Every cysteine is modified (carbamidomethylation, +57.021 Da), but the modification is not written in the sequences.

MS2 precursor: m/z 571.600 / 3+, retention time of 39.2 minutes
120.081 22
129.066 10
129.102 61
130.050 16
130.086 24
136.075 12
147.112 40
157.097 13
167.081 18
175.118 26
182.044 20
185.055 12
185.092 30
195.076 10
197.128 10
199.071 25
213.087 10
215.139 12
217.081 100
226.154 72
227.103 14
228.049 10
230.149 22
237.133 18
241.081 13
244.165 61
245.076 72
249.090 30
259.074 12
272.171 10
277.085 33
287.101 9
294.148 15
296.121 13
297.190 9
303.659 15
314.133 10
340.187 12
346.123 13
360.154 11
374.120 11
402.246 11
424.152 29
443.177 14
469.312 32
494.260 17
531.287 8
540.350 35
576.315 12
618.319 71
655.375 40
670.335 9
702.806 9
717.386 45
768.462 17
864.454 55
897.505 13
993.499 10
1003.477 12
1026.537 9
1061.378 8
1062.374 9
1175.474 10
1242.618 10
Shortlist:
  N[+0.9840]EEPSEEEIDAPKPK: 95%
Modifications: deamidation on N1 | Calculated monoisotopic mass: 1711.7788 Da | Share of listed intensity explained: 47% | Cleavages seen: 11 of 14 | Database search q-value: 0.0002 | Source protein: Nucleolar RNA helicase 2 (DDX21, Q9NR30) | Residues: 117-131 | Taxon: Homo sapiens | Observed mass: 1711.778 Da
Ion assignments: y1-H2O at 129.102, y1-NH3 at 130.086, y1 at 147.112, a2 at 217.081, y2-H2O at 226.154, b2-NH3 at 228.049, y2 at 244.165, b2 at 245.076, internal-EPS-H2O at 296.121, internal-APK at 297.190, internal-EPS at 314.133, a3 at 346.123, b3 at 374.120, internal-EEPS at 443.177, y4 at 469.312, y5 at 540.350, y6 at 655.375, y12++ at 670.335, y7 at 768.462, y8 at 897.505, y9 at 1026.537, y11 at 1242.618

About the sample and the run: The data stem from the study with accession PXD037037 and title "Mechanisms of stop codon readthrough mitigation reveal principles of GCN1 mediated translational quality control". Species in the dataset: Caenorhabditis elegans and Homo sapiens. The enzyme used for digestion was trypsin. Spectra were acquired by HCD fragmentation; the instrument was Q Exactive HF.